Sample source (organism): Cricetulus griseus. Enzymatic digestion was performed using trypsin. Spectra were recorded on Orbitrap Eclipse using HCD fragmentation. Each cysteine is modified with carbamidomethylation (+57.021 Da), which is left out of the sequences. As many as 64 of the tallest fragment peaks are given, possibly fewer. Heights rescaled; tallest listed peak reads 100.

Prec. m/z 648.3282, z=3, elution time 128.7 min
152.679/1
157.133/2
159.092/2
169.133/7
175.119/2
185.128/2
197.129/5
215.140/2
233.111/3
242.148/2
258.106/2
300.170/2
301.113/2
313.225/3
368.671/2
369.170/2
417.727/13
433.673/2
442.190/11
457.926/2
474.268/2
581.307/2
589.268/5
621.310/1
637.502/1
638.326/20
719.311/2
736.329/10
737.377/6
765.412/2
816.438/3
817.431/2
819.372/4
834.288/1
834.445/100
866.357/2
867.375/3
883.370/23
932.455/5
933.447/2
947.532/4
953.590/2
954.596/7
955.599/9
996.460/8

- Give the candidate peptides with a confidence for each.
  1) LAM(+15.99)QEFM(+15.99)ILPVGASTFR	99%

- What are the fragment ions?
  - a2, 157.13
- PV-CO internal, 169.13
- y1, 175.12
- b2, 185.13
- PV internal, 197.13
- QE internal, 258.11
- y8++, 417.73
- y9++, 474.27
- y5, 581.31
- b5, 589.27
- y6, 638.33
- b6-NH3, 719.31
- b6, 736.33
- y8-H2O, 816.44
- y8-NH3, 817.43
- b7-CH4SO, 819.37
- y8, 834.45
- b7, 883.37
- b8-CH4SO, 932.46
- y9, 947.53
- b8, 996.46

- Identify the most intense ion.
  m/z 834.445 is y8: the last 8 residues (PVGASTFR), charge 1+.

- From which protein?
  phosphopyruvate hydratase (LOC113830659, A0A9J7JD91), residues 163 to 179 (other genes whose proteins hold it: 2).